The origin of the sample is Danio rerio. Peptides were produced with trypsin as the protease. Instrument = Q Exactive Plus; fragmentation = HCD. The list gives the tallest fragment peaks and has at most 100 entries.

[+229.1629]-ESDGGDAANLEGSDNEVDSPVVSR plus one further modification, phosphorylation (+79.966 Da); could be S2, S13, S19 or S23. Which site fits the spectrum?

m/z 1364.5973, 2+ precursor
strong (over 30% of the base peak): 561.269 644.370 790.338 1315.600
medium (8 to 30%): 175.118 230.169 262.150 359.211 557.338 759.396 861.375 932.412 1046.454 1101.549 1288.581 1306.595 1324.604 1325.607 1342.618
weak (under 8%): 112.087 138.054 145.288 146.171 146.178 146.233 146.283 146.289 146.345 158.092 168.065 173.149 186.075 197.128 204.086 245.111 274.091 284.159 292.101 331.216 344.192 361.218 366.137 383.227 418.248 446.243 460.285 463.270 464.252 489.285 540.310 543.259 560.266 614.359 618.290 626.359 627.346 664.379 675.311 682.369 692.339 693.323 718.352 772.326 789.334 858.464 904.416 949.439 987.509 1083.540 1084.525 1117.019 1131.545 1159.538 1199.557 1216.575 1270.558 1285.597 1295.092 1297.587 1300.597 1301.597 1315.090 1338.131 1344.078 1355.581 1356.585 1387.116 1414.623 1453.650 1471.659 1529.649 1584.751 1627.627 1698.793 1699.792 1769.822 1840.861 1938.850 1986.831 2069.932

Modification at S13 explains y6 at 644.370, y7 at 759.396 and y10 at 1101.549; modification at S19 does not. S13, not S23, is consistent with y5 at 557.338, y6 at 644.370 and y10 at 1101.549. With the modification on S13 there is a fit to b3 at 561.269, b6 at 790.338 and b11 at 1288.581; with it on S2 there is not. site: S13 | peptide: [+229.1629]-ESDGGDAANLEGS[+79.9663]DNEVDSPVVSR.

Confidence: confident
What each peak is: 175.118 [y1] | 262.150 [y2] | 361.218 [y3] | 460.285 [y4] | 557.338 [y5] | 644.370 [y6] | 759.396 [y7] | 858.464 [y8] | 987.509 [y9] | 1101.549 [y10] | 1216.575 [y11] | 1938.850 [y18] | 359.211 [b1] | 446.243 [b2] | 561.269 [b3] | 618.290 [b4] | 675.311 [b5] | 790.338 [b6] | 861.375 [b7] | 932.412 [b8] | 1046.454 [b9] | 1159.538 [b10] | 1288.581 [b11] | 1627.627 [b14] | 158.092 [y1-NH3] | 344.192 [y3-NH3] | 540.310 [y5-NH3] | 626.359 [y6-H2O] | 627.346 [y6-NH3] | 1083.540 [y10-H2O] | 1084.525 [y10-NH3] | 1199.557 [y11-NH3] | 1285.597 [y12-H3PO4] | 1342.618 [y13-H3PO4] | 1471.659 [y14-H3PO4] | 1584.751 [y15-H3PO4] | 1698.793 [y16-H3PO4] | 1769.822 [y17-H3PO4] | 1840.861 [y18-H3PO4] | 2069.932 [y21-H3PO4] | 543.259 [b3-H2O] | 772.326 [b6-H2O] | 1270.558 [b11-H2O] | 1414.623 [b13-H3PO4] | 1529.649 [b14-H3PO4] | 1986.831 [b18-H3PO4] | 331.216 [a1] | 418.248 [a2] | 904.416 [a8] | 1131.545 [a10] | 1315.600 [parent-H3PO4(2+)] | 1355.581 [parent-H2O(2+)] | 197.128 [int(PV)] | 284.159 [int(SPV)] | 383.227 [int(SPVV)] | 112.087 [imm R-NH3] | 230.169 [tag ion] | 1699.792 [y16-H3PO4 M+1]